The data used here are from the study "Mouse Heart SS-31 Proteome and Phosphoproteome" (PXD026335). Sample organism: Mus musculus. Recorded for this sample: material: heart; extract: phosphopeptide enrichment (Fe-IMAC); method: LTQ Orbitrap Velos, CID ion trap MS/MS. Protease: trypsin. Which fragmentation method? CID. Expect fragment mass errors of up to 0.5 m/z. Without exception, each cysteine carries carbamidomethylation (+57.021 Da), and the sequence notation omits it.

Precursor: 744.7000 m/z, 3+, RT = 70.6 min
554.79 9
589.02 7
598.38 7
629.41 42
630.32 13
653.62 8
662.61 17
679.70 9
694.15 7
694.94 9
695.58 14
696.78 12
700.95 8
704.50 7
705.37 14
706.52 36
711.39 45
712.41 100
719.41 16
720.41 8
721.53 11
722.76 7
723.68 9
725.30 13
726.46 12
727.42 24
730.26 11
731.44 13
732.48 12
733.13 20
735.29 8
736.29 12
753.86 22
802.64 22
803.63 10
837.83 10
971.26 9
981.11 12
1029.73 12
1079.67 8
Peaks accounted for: 554.79 b10++; 598.38 b11++; 629.41 y5; 630.32 y5 iso1; 662.61 b12++; 712.41 precursor-H3PO4+++; 731.44 b7; 802.64 b14++; 1029.73 b18++
Possible sequences:
  GHLRPAVFTESQS(ph)LPEEVR, 0.70
  GHLRPAVFTES(ph)QSLPEEVR, 0.15
Protein's organism: Mus musculus